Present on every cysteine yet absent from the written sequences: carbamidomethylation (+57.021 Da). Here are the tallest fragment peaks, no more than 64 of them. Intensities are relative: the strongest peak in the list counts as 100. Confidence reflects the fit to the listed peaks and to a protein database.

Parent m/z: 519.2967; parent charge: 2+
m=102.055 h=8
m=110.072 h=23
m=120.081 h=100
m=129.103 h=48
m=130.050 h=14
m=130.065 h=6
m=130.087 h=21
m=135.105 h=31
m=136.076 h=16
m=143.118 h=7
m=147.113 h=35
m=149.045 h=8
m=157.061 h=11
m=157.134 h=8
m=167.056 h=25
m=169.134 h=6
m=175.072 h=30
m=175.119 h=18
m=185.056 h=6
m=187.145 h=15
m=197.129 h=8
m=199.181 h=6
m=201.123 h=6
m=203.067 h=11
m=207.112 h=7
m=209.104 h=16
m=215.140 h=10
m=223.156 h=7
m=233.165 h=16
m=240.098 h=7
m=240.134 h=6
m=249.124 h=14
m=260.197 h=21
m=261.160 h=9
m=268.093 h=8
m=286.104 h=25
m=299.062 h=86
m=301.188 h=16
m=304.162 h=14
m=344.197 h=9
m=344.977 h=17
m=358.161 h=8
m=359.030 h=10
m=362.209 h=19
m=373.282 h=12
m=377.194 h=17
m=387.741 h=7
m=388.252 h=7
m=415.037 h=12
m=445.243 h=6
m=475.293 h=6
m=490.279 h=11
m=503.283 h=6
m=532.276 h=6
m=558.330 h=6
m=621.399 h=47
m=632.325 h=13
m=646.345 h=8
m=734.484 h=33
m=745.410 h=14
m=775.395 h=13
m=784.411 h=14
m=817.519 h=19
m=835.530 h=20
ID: DSTLTFILK
Est. probability: 99%
Chemical formula: C48H80N10O15; Calculated monoisotopic mass: 1036.5805 Da; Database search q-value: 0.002; Precursor neutral mass: 1036.579 Da; Residues the ladder does not order: D1-S2, T5-F6
Fragment annotation: imm(F) = 120.081, y(1)-H2O = 129.103, y(1)-NH3 = 130.087, y(1) = 147.113, a(2) = 175.072, b(2)-H2O = 185.056, b(2) = 203.067, y(2) = 260.197, b(3)-H2O = 286.104, internal LTF-H2O = 344.197, internal LTF = 362.209, y(3) = 373.282, internal LTFI = 475.293, y(5) = 621.399, y(6) = 734.484, y(7)-H2O = 817.519, y(7) = 835.530

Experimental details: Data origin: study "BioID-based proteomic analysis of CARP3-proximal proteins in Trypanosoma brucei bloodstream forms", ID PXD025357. The origin of the sample is Trypanosoma brucei. Recorded for this sample: material: cells; time: bloodstream form. Proteins were subjected to digestion with trypsin. Acquisition was done on Q Exactive. Note that fragments of known charge are reported as if singly charged.